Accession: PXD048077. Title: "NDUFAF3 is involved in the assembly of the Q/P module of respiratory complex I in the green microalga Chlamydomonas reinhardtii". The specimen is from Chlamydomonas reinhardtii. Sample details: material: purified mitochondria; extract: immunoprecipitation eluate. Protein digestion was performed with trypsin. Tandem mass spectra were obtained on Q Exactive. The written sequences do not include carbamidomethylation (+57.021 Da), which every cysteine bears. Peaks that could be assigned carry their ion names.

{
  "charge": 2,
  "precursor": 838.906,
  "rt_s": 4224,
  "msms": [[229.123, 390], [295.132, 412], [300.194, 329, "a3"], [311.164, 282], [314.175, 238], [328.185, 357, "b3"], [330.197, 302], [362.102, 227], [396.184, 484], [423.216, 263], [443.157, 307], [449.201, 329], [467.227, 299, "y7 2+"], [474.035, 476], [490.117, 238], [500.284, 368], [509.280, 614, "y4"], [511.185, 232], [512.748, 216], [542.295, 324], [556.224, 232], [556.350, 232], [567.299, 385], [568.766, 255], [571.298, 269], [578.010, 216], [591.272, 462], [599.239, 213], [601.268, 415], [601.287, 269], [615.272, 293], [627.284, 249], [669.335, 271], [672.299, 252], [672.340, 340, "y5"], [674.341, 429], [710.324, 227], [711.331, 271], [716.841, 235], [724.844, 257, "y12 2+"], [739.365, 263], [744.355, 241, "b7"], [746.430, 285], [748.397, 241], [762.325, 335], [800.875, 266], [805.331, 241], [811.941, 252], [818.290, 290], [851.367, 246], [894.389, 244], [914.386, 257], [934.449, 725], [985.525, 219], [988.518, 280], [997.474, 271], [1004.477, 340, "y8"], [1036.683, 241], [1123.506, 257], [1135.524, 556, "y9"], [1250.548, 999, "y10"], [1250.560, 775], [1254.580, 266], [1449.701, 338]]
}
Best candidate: DLVVDMANFYAQYK, 99%
PTMs: none | Elemental formula: C77H113N17O23S | Explained intensity: 21% | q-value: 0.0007 | Protein match: Succinate dehydrogenase [ubiquinone] iron-sulfur subunit, mitochondrial (CHLRE_06g264200v5, A8HX04) | Neutral mass: 1675.797 Da | Stretches of unproven order: D1-L2, N8-F9, A11-K14